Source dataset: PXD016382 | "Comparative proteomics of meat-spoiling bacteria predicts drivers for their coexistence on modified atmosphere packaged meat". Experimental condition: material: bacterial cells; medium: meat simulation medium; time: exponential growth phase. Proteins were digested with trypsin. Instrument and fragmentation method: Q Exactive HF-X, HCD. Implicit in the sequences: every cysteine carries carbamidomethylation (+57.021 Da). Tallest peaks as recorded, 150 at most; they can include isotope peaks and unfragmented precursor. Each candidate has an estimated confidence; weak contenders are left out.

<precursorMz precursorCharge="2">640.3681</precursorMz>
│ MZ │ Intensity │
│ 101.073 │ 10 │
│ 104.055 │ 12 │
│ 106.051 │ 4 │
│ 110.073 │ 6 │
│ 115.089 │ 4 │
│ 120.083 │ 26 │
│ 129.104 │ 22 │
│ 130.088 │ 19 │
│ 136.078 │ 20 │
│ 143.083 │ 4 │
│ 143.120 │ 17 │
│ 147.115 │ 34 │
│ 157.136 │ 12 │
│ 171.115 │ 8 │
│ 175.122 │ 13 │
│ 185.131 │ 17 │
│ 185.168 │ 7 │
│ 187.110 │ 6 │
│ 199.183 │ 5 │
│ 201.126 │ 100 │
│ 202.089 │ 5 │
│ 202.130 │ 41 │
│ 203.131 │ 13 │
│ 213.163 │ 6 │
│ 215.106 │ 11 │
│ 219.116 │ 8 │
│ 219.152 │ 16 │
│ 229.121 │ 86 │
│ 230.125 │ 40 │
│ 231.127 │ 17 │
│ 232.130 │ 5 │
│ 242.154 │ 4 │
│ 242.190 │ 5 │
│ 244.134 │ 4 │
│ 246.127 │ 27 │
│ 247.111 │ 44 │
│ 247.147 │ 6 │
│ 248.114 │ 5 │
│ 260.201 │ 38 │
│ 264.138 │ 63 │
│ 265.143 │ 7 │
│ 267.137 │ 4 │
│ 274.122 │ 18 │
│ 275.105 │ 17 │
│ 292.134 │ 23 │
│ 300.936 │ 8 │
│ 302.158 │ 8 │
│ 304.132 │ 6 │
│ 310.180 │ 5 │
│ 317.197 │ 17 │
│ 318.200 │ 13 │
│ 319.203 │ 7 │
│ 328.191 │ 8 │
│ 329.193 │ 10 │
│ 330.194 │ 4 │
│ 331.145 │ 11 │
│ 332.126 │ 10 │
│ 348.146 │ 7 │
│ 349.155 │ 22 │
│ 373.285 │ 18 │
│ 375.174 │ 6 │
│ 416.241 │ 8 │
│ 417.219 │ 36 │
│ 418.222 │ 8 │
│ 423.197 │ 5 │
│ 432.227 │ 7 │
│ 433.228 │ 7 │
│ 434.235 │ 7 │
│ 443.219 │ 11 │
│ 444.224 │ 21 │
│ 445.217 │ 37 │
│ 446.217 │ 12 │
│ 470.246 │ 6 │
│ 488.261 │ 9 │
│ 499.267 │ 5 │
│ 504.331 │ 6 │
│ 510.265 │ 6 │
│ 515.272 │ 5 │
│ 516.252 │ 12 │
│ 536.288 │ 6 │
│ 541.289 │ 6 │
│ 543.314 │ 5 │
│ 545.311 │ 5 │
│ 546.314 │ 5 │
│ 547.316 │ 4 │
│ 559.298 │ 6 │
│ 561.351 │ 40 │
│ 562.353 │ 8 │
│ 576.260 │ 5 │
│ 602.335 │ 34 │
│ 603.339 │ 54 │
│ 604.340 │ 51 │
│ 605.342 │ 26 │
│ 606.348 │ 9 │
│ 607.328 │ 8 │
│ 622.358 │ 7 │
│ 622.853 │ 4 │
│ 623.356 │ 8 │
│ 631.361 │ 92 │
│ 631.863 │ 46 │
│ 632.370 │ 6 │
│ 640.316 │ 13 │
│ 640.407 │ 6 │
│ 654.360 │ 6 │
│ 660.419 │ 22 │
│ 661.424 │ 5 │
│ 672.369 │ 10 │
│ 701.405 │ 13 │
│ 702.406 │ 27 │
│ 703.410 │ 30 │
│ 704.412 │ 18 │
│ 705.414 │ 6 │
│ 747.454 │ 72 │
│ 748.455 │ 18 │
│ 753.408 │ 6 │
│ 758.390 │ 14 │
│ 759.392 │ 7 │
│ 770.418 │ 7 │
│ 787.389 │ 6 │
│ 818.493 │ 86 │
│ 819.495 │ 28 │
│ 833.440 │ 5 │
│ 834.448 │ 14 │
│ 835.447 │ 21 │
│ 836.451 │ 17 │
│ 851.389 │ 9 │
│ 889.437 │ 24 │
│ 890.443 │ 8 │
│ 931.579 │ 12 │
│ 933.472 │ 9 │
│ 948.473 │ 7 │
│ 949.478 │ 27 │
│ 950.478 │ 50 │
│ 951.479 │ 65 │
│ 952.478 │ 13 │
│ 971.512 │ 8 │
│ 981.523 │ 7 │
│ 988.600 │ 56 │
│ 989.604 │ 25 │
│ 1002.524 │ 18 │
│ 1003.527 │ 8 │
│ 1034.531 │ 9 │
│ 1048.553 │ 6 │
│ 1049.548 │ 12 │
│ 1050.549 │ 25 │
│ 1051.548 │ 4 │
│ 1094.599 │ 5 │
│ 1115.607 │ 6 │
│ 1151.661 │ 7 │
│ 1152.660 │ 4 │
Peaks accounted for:
y1 +K	147.115
y2 +L	260.201
y3 +I	373.285
y4 +M	504.331
y5 +G	561.351
y6 +V	660.419
y7 +S	747.454
y8 +A	818.493
y9 +L	931.579
y10 +G	988.600
y11 +Y	1151.661
b2 +QY	292.134
b3 +G	349.155
y1-H2O	129.104
y1-NH3	130.088
y2-H2O	242.190
b2-H2O	274.122
b2-NH3	275.105
b3-H2O	331.145
b3-NH3	332.126
b4-NH3	445.217
b5-H2O	515.272
b5-NH3	516.252
b8-H2O	758.390
b9-H2O	889.437
b10-H2O	1002.524
b11-H2O	1115.607
a1	101.073
a2	264.138
precursor-H2O^2	631.361
int(GL-CO)	143.120
int(LA-CO)	157.136
int(GL)	171.115
int(LA)	185.131
int(SV)	187.110
int(GLA)	242.154
int(GMI)	302.158
int(SVGM)	375.174
immonium M	104.055
immonium Y	136.078
a2 M+1	265.143
b4-NH3 M+1	446.217
y5 M+1	562.353
precursor-H2O^2 M+1	631.863
precursor-H2O^2 M+2	632.370
y6 M+1	661.424
y7 M+1	748.455
b8-H2O M+1	759.392
y8 M+1	819.495
b9-H2O M+1	890.443
y10 M+1	989.604
b10-H2O M+1	1003.527
y11 M+1	1152.660
Putative IDs: {"QYGLASVGMILK": 0.99}
PTMs: none | Theoretical neutral mass: 1278.7006 Da | Error: +16.4 ppm | Share of listed intensity explained: 44% | Bonds covered: 11 of 11 | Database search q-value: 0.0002 | Source protein: Fe-S cluster assembly protein SufD (sufD, A0A1D2LDN5) | Measured neutral mass: 1278.722 Da | Stretches of unproven order: none
Probable second peptide in the scan: DKLVESIADVDEAIM[Oxidation]EK [z=3] - b2 244.134, y3 423.197, b6 672.369, y7 851.389, b9 971.512